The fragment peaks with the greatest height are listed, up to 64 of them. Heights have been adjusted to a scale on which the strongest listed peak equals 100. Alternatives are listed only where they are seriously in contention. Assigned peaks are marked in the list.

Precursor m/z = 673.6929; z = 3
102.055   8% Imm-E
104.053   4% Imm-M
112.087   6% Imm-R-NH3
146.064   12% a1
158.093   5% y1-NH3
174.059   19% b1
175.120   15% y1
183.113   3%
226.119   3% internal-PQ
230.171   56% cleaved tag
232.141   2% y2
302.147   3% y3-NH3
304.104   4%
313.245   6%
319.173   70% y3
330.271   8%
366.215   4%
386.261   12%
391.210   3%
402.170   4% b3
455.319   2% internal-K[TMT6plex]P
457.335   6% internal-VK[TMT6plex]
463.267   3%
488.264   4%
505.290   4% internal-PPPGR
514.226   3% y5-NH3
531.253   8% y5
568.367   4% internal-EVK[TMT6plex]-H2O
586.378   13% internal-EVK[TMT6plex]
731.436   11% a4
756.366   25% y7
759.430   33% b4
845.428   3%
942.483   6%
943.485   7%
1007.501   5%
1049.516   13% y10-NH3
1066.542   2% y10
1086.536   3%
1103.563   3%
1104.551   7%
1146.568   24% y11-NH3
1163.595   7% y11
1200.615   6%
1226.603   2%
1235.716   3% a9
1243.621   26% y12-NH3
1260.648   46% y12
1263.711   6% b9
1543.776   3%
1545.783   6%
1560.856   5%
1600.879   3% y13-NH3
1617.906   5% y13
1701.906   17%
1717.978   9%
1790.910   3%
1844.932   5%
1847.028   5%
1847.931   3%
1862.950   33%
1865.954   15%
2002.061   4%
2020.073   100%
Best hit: [Acetyl]-MEVK[TMT6plex]PPPGRPQPDSGR
Chance of being right: 99%
PTMs: acetylation on the N-terminus and a TMT 6/10/11-plex tag on K4; Theoretical neutral mass: 2018.0570 Da; Precursor mass error: -0.1 ppm; Intensity explained: 60%; Bonds covered: 10 of 15; Protein: Heterogeneous nuclear ribonucleoprotein A3 (HNRNPA3, P51991); Location: 1-16

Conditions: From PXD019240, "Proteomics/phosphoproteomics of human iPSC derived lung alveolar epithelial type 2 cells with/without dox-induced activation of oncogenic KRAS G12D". The sample derives from Homo sapiens. Sample conditions: strain: iPSC line with NKX2-1 GFP and SFTPC tdTomato reporters; material: iPSC-derived alveolar epithelial type 2 cells; genotype: doxycycline-inducible KRAS G12D in AAVS1; extract: whole proteome; tmt mix: doxycycline vs vehicle. Digestion: trypsin. Mass spectrometer: Q Exactive HF-X. Note that fragments of known charge are reported as if singly charged.